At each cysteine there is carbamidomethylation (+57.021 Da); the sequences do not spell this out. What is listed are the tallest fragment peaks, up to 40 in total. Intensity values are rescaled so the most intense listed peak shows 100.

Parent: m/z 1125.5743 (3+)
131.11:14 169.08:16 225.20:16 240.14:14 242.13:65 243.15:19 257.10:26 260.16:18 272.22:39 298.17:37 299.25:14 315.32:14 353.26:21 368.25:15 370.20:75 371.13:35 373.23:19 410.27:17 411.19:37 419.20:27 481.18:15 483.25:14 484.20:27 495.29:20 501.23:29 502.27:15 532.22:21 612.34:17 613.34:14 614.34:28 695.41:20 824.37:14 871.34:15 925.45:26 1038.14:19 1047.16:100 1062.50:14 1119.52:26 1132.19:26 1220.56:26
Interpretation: LQQMLEQQLGLPAELFESVTGHTEYLFPR
Confidence in the match: 99%
Modifications: none | Chemical formula: C153H236N38O46S | Theoretical neutral mass: 3373.7017 Da | Precursor error: -0.2 ppm | Share of listed intensity explained: 63% | Backbone bonds with an ion: 16 of 28 | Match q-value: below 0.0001 | Observed mass: 3373.701 Da
Explained peaks: y(2)+ 272.22 | y(3)+ 419.20 | y(4)+ 532.22 | y(5)+ 695.41 | y(6)+ 824.37 | y(7)+ 925.45 | y(8)+ 1062.50 | y(9)+ 1119.52 | y(10)+ 1220.56 | y(18)++ 1047.16 | y(20)++ 1132.19 | b(2)+ 242.13 | b(3)+ 370.20 | b(4)+ 501.23 | b(5)+ 614.34 | b(7)+ 871.34 | y(18)-H2O++ 1038.14 | b(2)-NH3+ 225.20 | b(3)-NH3+ 353.26 | b(4)-H2O+ 483.25 | b(4)-NH3+ 484.20

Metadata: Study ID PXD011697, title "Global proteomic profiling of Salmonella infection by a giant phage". The sample was obtained from Salmonella phage SPN3US. The digesting enzyme was trypsin. The spectra were recorded on Orbitrap Fusion Lumos. Fragment m/z values are accurate only to about 0.5.